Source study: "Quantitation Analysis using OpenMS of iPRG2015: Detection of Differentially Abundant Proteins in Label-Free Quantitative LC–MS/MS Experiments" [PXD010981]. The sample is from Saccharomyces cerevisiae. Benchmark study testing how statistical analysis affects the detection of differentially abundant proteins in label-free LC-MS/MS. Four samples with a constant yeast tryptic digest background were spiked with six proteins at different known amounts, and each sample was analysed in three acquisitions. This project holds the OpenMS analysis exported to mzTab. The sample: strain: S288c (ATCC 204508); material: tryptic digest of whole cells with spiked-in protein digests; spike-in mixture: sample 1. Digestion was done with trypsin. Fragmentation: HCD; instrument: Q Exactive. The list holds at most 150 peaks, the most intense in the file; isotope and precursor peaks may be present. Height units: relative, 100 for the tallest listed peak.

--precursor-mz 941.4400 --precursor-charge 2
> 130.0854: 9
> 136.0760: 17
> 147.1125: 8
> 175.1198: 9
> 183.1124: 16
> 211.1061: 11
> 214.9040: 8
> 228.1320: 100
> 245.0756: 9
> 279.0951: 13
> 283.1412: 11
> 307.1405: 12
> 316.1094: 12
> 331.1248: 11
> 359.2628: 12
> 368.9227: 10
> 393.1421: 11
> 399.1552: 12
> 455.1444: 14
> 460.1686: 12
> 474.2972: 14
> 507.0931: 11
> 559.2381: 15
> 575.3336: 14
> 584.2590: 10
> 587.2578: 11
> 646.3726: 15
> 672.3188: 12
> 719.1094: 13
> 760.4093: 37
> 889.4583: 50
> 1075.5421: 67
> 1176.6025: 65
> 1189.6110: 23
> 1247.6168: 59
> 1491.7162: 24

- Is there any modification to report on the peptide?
  No modifications to list.

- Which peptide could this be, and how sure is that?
  1) LNYDEATWENATDIVK	90%

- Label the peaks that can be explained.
  y1 = 147.1125; y3 = 359.2628; y4 = 474.2972; y5 = 575.3336; y6 = 646.3726; y7 = 760.4093; y8 = 889.4583; y9 = 1075.5421; y10 = 1176.6025; y11 = 1247.6168; y13 = 1491.7162; b2 = 228.1320; y1-NH3 = 130.0854; b2-NH3 = 211.1061; internal DE = 245.0756; internal YD = 279.0951; internal DEA = 316.1094; Imm-Y = 136.0760

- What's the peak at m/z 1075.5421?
  At m/z 1075.5421: y9, corresponding to the last 9 residues (WENATDIVK), charge 1+.

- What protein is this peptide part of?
  Chromo domain-containing protein 1 (CHD1, P32657), residues 314 to 329.

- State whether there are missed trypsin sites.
  Missed cleavages: none.

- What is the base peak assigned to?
  Ion b2 is the peak at m/z 228.1320: the first 2 residues (LN), charge 1+.